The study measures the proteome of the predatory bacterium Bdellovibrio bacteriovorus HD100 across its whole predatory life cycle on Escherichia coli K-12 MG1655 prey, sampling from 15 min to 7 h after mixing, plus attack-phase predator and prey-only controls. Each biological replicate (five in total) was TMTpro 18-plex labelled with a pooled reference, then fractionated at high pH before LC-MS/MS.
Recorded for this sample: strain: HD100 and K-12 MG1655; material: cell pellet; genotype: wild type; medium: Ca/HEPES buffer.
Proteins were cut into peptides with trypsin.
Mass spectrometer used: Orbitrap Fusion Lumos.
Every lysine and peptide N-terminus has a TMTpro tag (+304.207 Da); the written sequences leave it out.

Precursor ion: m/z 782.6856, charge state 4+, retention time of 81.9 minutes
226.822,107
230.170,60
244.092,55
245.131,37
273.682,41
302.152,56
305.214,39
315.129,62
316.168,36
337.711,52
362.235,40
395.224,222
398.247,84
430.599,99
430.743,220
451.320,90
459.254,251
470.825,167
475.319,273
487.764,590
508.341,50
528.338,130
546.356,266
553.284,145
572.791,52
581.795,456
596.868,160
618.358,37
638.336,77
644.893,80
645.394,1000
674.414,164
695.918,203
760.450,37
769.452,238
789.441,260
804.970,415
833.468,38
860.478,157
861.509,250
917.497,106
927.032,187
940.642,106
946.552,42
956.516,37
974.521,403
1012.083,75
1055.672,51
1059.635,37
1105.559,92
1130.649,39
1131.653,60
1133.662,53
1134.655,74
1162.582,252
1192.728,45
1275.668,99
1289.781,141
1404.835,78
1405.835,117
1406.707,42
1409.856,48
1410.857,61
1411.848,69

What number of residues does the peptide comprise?
Residue count: 22.

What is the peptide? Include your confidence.
GIAQDAGGMGLMIAFTPHDGKK
Estimated confidence: very high, 99%
Next best: none in contention

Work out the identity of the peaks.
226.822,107 [?]
230.170,60 [?]
244.092,55 [int(QD)]
245.131,37 [int(LM)]
273.682,41 [?]
302.152,56 [int(MGL)]
305.214,39 [intact tag]
315.129,62 [int(AQD)]
316.168,36 [int(MIA)]
337.711,52 [?]
362.235,40 [b1]
395.224,222 [?]
398.247,84 [y5^3]
430.599,99 [y6^3]
430.743,220 [?]
451.320,90 [y1]
459.254,251 [?]
470.825,167 [y3^2]
475.319,273 [b2]
487.764,590 [?]
508.341,50 [?]
528.338,130 [y4^2]
546.356,266 [b3]
553.284,145 [?]
572.791,52 [?]
581.795,456 [?]
596.868,160 [y5^2]
618.358,37 [y11^3]
638.336,77 [?]
644.893,80 [?]
645.394,1000 [y6^2]
674.414,164 [b4]
695.918,203 [y7^2]
760.450,37 [y8-H2O^2]
769.452,238 [y8^2]
789.441,260 [b5]
804.970,415 [y9^2]
833.468,38 [?]
860.478,157 [b6]
861.509,250 [y10^2]
917.497,106 [b7]
927.032,187 [y11^2]
940.642,106 [y3]
946.552,42 [?]
956.516,37 [b8-H2O]
974.521,403 [b8]
1012.083,75 [y13^2]
1055.672,51 [y4]
1059.635,37 [?]
1105.559,92 [b9]
1130.649,39 [?]
1131.653,60 [?]
1133.662,53 [?]
1134.655,74 [?]
1162.582,252 [b10]
1192.728,45 [y5]
1275.668,99 [b11]
1289.781,141 [y6]
1404.835,78 [?]
1405.835,117 [?]
1406.707,42 [b12]
1409.856,48 [?]
1410.857,61 [?]
1411.848,69 [?]

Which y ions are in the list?
y1, y3, y4, y5, y6, y7, y8, y9, y10, y11 and y13.

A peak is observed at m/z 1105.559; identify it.
The peak at m/z 1105.559 belongs to b9, i.e. the first 9 residues (GIAQDAGGM), charge 1+.